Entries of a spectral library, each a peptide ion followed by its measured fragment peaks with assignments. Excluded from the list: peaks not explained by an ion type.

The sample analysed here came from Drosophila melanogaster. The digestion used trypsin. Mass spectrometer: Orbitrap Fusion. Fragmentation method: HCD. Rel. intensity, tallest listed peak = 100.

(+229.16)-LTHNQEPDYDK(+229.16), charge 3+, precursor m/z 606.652
110.0712 67 H immonium
136.0755 62 Y immonium
185.0919 14 internal-PD-CO
213.0862 25 internal-PD
230.1697 80 tag ion
243.1085 6 internal-NQ
282.1792 9 b3-H2O^2+
291.1836 42 b3^2+
315.2592 10 a1
339.2002 8 b4-H2O^2+
343.2537 29 b1
348.2051 100 b4^2+
376.2751 80 y1
403.7212 13 b5-NH3^2+
412.2352 48 b5^2+
426.2907 9 b2-H2O
444.3014 63 b2
468.2420 10 b6-NH3^2+
476.7562 10 b6^2+
491.3028 37 y2
553.3655 18 a3
563.3491 8 b3-H2O
581.3601 61 b3
654.3664 53 y3
667.4093 7 a4
695.4031 29 b4
769.3913 43 y4
823.4628 14 b5
866.4449 89 y5
952.5055 7 b6
977.4788 8 y6-H2O
995.4855 8 y6
Certainty: very high

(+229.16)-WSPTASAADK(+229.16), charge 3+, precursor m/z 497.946
141.0657 9 internal-AS-H2O
159.0763 23 internal-AS
159.0915 8 W immonium
230.1696 81 tag ion
376.2752 71 y1
388.2542 8 a1
416.2494 22 b1
475.2867 8 a2
485.2714 12 b2-H2O
491.3026 58 y2
503.2814 100 b2
562.3395 65 y3
633.3773 14 y4
673.3873 8 a4
683.3713 30 b4-H2O
701.3816 31 b4
720.4088 9 y5
744.4252 10 a5
772.4190 18 b5
841.4406 21 b6-H2O
859.4509 7 b6
Certainty: very high

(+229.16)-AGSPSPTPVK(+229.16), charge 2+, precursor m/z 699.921
185.0918 4 internal-SP
230.1694 79 tag ion
273.2117 21 a1
301.2065 17 b1
358.2279 22 b2
376.2750 57 y1
417.2654 29 a3
427.2498 7 b3-H2O
445.2603 61 b3
475.3434 8 y2
572.3969 100 y3
601.3510 18 a5
611.3354 5 b5-H2O
629.3461 38 b5
673.4445 7 y4
690.9159 7 precursor-H2O^2+
770.4974 43 y5
799.4526 15 a7
809.4351 6 b7-H2O
827.4455 44 b7
857.5281 8 y6
954.5824 34 y7
995.5698 9 a9
1023.5646 12 b9
1041.6112 6 y8
1098.6278 13 y9
Certainty: very high

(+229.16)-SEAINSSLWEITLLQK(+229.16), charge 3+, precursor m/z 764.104
159.0916 100 W immonium
197.1285 12 internal-IT-H2O
215.1395 11 internal-IT
230.1699 46 tag ion
242.1488 10 internal-LQ
316.1284 16 internal-WE
376.2754 54 y1
487.3081 17 y2-NH3
504.3343 68 y2
517.2818 15 b3
617.4183 39 y3
630.3661 17 b4
730.5016 24 y4
744.4090 15 b5
831.5502 20 y5
900.4614 31 b7-H2O
918.4746 43 b7
944.6339 13 y6
1013.5474 19 b8-H2O
1031.5544 49 b8
1346.6775 10 b10
Certainty: very high